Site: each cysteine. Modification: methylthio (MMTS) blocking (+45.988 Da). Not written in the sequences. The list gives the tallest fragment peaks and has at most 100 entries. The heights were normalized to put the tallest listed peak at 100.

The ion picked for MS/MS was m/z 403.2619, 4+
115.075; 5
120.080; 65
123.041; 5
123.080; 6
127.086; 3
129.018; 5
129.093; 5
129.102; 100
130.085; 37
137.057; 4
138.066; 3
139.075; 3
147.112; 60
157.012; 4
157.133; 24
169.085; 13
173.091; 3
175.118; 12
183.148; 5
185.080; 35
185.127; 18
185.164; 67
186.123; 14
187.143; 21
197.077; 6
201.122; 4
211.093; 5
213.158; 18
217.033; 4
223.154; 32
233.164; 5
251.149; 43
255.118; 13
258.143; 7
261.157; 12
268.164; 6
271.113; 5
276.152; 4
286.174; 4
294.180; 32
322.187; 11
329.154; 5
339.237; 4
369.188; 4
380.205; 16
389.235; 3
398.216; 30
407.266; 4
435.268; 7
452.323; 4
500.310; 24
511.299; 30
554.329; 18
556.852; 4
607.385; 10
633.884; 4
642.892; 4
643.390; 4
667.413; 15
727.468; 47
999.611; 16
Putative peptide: IVLATLSGKPIKIEK (confidence 0.99)
Mods: none | Precursor error: +0.4 ppm | Explained intensity: 42% | Taxon: Saccharomyces cerevisiae | Order taken from the database: I1-V2, A4-T5, S7-K9, P10-K12
Explained peaks: 147.11 [y1] | 276.15 [y2] | 389.24 [y3] | 727.47 [y6] | 999.61 [y9] | 500.31 [y9^2] | 556.85 [y10^2] | 642.89 [y12^2] | 213.16 [b2] | 129.10 [y1-H2O] | 130.09 [y1-NH3] | 258.14 [y2-H2O] | 633.88 [y12-H2O^2] | 185.16 [a2] | 268.16 [internal LAT-H2O] | 286.17 [internal LAT] | 339.24 [internal KPI] | 452.32 [internal PIKI] | 643.39 [y12^2 M+1]

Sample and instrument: Sample source (organism): Saccharomyces cerevisiae. The sample: material: whole cell lysate, affinity pulldown eluate; medium: YPD; time: mid-exponential phase. Proteins were digested with trypsin. The experiment used Q Exactive as its mass spectrometer.